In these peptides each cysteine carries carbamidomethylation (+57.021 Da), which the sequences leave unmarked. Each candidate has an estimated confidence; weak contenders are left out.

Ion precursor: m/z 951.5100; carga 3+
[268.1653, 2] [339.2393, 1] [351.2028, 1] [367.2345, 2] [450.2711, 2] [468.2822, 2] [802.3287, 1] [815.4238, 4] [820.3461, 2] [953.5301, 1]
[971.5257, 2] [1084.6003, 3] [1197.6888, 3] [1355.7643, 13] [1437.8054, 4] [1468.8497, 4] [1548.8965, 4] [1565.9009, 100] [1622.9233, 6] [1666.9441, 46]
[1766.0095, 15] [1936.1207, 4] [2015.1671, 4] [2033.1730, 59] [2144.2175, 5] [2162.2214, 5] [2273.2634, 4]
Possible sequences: {"VNSDFQEPGLVTPLGTLLRPLNSEAGK": "very likely"}
Calculated mass: 2851.5080 Da
Precursor error: +0.1 ppm
Share of listed intensity explained: 93%
Backbone bonds with an ion: 12 of 26
Protein's organism: Chlamydomonas reinhardtii
Neutral mass: 2851.508 Da
Residues whose order the peaks leave open: V1-Q6, G9-L10, G15-T16, P20-K27
Annotation: 268.1653 -> int(PGL), 367.2345 -> int(PGLV), 468.2822 -> int(PGLVT), 802.3287 -> b(7)-H2O, 815.4238 -> y(8), 820.3461 -> b(7), 971.5257 -> y(9), 1084.6003 -> y(10), 1197.6888 -> y(11), 1355.7643 -> y(13), 1468.8497 -> y(14), 1565.9009 -> y(15), 1666.9441 -> y(16), 1766.0095 -> y(17), 1936.1207 -> y(19), 2015.1671 -> y(20)-H2O, 2033.1730 -> y(20), 2144.2175 -> y(21)-H2O, 2162.2214 -> y(21), 2273.2634 -> y(22)-NH3

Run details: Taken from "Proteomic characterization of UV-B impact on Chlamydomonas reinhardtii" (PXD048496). Organism of origin: Chlamydomonas reinhardtii. Experimental condition: material: cells, membrane-enriched pellet; treatment: control (UV-B blocked); time: 16 h; medium: High Salt Medium. The sample was digested using trypsin. Data acquired on Q Exactive HF.